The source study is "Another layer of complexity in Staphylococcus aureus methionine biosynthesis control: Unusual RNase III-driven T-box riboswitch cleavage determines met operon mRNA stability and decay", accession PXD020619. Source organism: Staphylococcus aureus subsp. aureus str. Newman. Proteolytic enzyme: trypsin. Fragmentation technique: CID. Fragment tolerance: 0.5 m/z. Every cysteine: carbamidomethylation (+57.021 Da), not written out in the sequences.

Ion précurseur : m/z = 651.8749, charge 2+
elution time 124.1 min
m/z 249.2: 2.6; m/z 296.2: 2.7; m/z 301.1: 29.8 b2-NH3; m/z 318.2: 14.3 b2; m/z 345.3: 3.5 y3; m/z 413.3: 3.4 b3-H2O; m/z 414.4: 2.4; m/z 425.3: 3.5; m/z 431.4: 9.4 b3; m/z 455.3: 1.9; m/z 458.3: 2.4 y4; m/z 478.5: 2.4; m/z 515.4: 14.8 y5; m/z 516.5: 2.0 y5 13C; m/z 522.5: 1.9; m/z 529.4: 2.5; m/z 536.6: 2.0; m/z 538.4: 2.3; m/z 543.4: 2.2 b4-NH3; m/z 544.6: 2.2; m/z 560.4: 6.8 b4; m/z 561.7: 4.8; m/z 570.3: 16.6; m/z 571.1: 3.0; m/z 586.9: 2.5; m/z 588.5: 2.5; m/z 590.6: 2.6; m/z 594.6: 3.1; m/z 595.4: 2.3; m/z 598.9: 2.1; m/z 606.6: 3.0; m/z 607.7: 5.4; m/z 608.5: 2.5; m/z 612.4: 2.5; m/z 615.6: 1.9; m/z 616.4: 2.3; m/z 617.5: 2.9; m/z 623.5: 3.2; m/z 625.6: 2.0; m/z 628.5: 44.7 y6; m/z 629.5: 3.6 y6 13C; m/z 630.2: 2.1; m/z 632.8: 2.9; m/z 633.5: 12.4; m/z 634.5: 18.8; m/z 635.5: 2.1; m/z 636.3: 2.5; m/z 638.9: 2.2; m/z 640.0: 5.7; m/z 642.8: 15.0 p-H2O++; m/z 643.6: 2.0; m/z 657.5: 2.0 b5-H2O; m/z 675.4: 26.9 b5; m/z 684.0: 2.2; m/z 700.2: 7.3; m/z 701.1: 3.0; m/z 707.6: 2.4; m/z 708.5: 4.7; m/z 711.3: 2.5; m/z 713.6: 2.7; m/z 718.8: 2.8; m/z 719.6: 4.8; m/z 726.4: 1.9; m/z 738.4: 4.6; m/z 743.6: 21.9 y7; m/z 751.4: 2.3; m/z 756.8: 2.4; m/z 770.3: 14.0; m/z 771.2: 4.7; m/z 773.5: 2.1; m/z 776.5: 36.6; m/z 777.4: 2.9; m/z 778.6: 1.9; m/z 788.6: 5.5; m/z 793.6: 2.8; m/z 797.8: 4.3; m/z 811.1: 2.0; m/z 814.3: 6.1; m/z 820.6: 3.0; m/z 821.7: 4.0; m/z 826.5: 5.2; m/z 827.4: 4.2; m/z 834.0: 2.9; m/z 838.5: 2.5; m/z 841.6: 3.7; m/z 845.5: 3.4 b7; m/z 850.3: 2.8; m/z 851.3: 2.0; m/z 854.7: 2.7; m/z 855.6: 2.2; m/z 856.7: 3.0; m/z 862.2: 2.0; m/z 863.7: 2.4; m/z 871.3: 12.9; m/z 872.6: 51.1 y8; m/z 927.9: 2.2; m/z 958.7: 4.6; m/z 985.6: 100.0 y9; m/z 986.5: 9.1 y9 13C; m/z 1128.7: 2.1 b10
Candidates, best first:
- [+26.0157]-YKLEDLGLGLR: 40%
- other: 60%